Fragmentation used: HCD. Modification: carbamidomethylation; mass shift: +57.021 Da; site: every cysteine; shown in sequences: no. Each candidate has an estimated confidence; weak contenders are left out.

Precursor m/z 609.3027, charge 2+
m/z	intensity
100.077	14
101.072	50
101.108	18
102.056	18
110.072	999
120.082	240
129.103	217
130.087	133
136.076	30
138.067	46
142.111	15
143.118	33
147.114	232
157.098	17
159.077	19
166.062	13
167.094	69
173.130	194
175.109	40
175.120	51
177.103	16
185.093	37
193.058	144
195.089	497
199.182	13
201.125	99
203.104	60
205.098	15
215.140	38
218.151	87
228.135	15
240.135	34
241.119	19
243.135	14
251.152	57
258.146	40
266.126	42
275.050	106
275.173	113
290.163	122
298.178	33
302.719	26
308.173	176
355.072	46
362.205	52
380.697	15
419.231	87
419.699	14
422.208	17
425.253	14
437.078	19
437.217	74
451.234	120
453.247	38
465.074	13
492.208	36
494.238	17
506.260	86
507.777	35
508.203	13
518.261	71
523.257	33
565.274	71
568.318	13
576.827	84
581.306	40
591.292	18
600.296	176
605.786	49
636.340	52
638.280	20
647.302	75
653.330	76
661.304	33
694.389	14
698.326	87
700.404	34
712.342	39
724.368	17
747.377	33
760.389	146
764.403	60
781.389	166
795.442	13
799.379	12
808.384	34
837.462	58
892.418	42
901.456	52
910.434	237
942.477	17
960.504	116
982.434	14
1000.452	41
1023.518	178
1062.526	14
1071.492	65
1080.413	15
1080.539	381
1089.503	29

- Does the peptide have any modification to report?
  None to report.

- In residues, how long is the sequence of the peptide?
  13 amino acid residues.

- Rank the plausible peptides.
  HGIEGAFSGSGAK
Certainty: confident
Alternative assignments: n/a

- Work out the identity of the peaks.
  y1+ at 147.11, y2+ at 218.15, y3+ at 275.17, y4+ at 362.21, y5+ at 419.23, y6+ at 506.26, y7+ at 653.33, y8+ at 724.37, y9+ at 781.39, y10+ at 910.43, y11+ at 1023.52, y12+ at 1080.54, b2+ at 195.09, b3+ at 308.17, b4+ at 437.22, b5+ at 494.24, b6+ at 565.27, b7+ at 712.34, b8+ at 799.38, b11+ at 1000.45, b12+ at 1071.49, y1-H2O+ at 129.10, y1-NH3+ at 130.09, y2-NH3+ at 201.13, y3-NH3+ at 258.15, y10-H2O+ at 892.42, y12-H2O+ at 1062.53, b3-H2O+ at 290.16, b9-H2O++ at 419.70, a2+ at 167.09, prec-H2O++ at 600.30, int. IE-CO at 215.14, int. IE at 243.14, imm. K at 101.11, imm. E at 102.06, imm. H at 110.07, imm. F at 120.08

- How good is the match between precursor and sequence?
  The mass error is +5.9 ppm, as the calculated m/z is 609.2991.